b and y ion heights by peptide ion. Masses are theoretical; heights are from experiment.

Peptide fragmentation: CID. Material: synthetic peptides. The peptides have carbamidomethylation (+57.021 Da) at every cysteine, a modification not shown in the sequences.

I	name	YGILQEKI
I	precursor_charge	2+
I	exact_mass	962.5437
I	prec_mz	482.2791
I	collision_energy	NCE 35
ProductMz I Annotation
221.092 0.270 b2
259.153 0.010 y4++
260.197 0.160 y2
334.176 0.400 b3
372.237 0.090 y6++
389.239 0.190 y3
400.747 0.010 y7++
416.732 0.210 b7++
447.260 0.170 b4
517.298 0.350 y4
575.319 0.150 b5
630.382 1.000 y5
704.361 0.230 b6
743.466 0.310 y6
800.488 0.290 y7
832.456 0.360 b7

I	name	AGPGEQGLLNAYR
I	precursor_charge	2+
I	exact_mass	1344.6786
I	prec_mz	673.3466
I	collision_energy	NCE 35
ProductMz I Annotation
338.182 0.050 y2
409.219 0.060 y3
412.183 0.060 b5
523.262 0.180 y4
540.241 0.050 b6
609.317 1.000 y11++
636.346 0.140 y5
637.828 0.090 y12++
710.347 0.040 b8
749.430 0.040 y6
806.452 0.260 y7
823.431 0.060 b9
934.510 0.180 y8
937.474 0.020 b10
1008.511 0.030 b11
1063.553 0.030 y9
1120.575 0.020 y10
1171.574 0.020 b12

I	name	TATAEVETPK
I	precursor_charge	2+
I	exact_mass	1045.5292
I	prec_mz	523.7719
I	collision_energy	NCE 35
ProductMz I Annotation
173.092 0.180 b2
244.166 0.110 y2
274.140 0.090 b3
345.213 0.430 y3
437.729 0.480 y8++
473.248 0.020 y9++
474.219 0.260 b5
573.324 0.300 y5
702.330 0.560 b7
773.404 0.340 y7
803.378 0.090 b8
874.452 1.000 y8
945.489 0.010 y9

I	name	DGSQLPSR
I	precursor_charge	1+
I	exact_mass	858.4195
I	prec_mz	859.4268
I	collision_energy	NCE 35
ProductMz I Annotation
359.204 0.020 y3
472.288 0.020 y4
501.230 0.010 b5
744.400 1.000 y7

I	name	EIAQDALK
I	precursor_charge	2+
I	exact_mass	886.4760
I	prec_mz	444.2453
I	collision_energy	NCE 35
ProductMz I Annotation
147.113 0.400 y1
323.182 0.400 y6++
331.234 0.200 y3
574.320 1.000 y5
628.294 0.400 b6
645.357 0.400 y6

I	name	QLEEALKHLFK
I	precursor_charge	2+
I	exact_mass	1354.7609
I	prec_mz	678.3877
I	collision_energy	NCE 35
ProductMz I Annotation
294.181 0.400 y2
407.265 0.200 y3
544.324 1.000 y4
571.272 0.200 b5
605.335 1.000 b10++
614.358 1.000 y10++
672.419 0.400 y5
684.356 0.200 b6
785.503 0.400 y6
812.451 0.200 b7
856.540 0.200 y7
985.583 0.400 y8
1062.594 0.400 b9
1114.625 0.400 y9
1209.663 0.400 b10

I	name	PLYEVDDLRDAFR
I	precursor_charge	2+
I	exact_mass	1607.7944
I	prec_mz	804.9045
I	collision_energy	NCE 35
ProductMz I Annotation
322.187 0.031 y2
374.207 0.113 b3
389.222 0.165 y6++
393.224 0.670 y3
446.735 0.175 y7++
503.250 0.258 b4
504.249 0.093 y8++
508.251 0.237 y4
553.783 0.227 y9++
602.318 0.144 b5
608.796 0.010 b10++
618.304 0.093 y10++
644.314 0.031 b11++
664.353 0.031 y5
699.836 0.175 y11++
717.345 0.454 b6
756.378 0.072 y12++
777.437 1.000 y6
832.372 0.423 b7
892.464 0.495 y7
945.456 0.021 b8
1007.490 0.082 y8
1101.557 0.124 b9
1106.559 0.062 y9
1216.584 0.835 b10
1235.601 0.021 y10
1287.622 0.041 b11
1398.665 0.021 y11
1434.690 0.196 b12